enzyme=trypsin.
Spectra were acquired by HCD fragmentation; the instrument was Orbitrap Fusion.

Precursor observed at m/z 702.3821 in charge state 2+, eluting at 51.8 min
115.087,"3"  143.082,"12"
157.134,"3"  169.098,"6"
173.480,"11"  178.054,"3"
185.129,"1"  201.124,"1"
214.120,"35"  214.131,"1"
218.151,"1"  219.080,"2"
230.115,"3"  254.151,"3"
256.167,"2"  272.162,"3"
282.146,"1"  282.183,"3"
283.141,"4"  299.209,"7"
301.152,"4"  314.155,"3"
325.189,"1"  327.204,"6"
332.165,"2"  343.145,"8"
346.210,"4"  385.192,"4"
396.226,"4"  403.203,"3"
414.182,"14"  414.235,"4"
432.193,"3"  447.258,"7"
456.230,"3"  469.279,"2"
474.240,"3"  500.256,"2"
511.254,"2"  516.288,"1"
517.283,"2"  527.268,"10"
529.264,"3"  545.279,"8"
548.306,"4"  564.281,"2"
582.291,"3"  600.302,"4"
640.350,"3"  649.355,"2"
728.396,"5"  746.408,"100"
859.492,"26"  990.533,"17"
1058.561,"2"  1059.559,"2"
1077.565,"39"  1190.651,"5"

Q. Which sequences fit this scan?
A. AAALSMIPTTTGAAK
Match probability: 99%

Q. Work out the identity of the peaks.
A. 218.151 y2; 346.210 y4; 447.258 y5; 548.306 y6; 649.355 y7; 746.408 y8; 859.492 y9; 990.533 y10; 1077.565 y11; 1190.651 y12; 143.082 b2; 214.120 b3; 327.204 b4; 414.235 b5; 545.279 b6; 1058.561 b11; 201.124 y2-NH3; 272.162 y3-NH3; 728.396 y8-H2O; 1059.559 y11-H2O; 396.226 b5-H2O; 527.268 b6-H2O; 640.350 b7-H2O; 115.087 a2; 299.209 a4; 517.283 a6; 157.134 internal AL-CO; 185.129 internal AL; 219.080 internal SM; 230.115 internal TGA; 256.167 internal AAL; 301.152 internal TGAA; 314.155 internal LSM-H2O; 332.165 internal LSM; 403.203 internal ALSM; 529.264 internal PTTTGA

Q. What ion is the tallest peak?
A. At m/z 746.408: y8, corresponding to the last 8 residues (PTTTGAAK), charge 1+.

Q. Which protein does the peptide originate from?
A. Glyceraldehyde-3-phosphate dehydrogenase (gap-2, Q72A53), residues 199 to 213.

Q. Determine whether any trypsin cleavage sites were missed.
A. Zero missed sites.

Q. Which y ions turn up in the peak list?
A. y2, y4, y5, y6, y7, y8, y9, y10, y11 and y12.